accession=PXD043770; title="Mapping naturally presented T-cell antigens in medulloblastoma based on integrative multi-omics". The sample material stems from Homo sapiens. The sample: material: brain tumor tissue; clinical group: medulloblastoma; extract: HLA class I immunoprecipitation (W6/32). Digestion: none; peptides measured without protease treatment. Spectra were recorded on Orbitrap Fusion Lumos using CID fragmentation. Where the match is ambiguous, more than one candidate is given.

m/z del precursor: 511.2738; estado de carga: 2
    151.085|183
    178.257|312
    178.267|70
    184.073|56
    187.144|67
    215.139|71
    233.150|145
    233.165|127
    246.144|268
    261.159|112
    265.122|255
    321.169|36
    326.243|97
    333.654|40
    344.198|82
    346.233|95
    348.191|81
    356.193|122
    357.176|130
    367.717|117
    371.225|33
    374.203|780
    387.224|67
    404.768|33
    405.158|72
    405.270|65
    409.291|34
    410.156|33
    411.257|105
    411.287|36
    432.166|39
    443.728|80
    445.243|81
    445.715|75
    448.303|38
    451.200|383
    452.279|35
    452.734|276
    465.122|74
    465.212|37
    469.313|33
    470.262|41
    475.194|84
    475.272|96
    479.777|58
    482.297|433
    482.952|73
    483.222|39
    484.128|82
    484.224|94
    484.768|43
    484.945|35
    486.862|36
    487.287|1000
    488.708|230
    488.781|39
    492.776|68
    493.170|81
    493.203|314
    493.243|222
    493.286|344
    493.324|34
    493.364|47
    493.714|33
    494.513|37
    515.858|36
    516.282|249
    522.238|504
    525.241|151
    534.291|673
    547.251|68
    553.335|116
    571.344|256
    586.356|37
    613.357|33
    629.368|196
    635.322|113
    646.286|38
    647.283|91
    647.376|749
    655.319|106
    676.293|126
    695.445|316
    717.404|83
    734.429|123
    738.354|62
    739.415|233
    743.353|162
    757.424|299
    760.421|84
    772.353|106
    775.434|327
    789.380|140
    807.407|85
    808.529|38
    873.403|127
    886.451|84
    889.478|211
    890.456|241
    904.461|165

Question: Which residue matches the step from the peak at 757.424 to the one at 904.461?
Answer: gap=147.037; residue=methionine (M) with oxidation; residue mass=147.035

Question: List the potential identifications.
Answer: TLATIAWM[Oxidation]V
Confidence: 0.99

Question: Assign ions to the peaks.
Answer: y2 265.122 | y3 451.200 | y4 522.238 | y5 635.322 | y7 807.407 | b2 215.139 | b4 387.224 | b6 571.344 | b7 757.424 | b8 904.461 | b5-H2O 482.297 | b6-H2O 553.335 | b7-H2O 739.415 | b8-H2O 886.451 | a2 187.144 | int(AWM[Oxidation]) 405.158
Probable second peptide in the scan: FLSSVIQNL, charge 2, m/z 510.79; its peaks: y2 246.144 | b2 261.159 | b3 348.191 | y3 374.203 | y4 487.287 | b5 534.291 | y5 586.356 | b6 647.376 | y7 760.421 | b7 775.434 | b8 889.478